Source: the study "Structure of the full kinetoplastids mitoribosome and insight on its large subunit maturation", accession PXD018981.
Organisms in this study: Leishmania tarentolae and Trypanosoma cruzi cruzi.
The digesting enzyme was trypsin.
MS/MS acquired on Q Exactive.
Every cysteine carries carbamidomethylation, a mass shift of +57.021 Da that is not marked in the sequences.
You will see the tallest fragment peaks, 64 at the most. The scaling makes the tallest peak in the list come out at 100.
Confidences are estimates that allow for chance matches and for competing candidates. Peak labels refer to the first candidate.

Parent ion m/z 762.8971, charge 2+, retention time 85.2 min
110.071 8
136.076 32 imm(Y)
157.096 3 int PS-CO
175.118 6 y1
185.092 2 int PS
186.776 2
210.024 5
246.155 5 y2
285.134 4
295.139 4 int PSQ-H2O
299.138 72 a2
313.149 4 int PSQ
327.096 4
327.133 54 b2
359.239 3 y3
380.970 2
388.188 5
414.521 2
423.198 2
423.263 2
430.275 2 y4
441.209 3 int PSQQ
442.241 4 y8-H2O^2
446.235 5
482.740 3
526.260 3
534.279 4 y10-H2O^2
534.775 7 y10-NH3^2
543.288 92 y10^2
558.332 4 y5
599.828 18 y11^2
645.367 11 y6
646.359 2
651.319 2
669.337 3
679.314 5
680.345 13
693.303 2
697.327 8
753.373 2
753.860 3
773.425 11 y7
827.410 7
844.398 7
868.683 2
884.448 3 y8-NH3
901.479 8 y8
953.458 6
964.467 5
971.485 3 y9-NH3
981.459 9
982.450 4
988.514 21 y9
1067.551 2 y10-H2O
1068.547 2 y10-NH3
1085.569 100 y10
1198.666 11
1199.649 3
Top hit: YYLPSQQSQALAR 99%
Modified residues: none
Formula: C68H105N19O21
Precursor error: +4.2 ppm
Share of listed intensity explained: 77%
Order taken from the database: none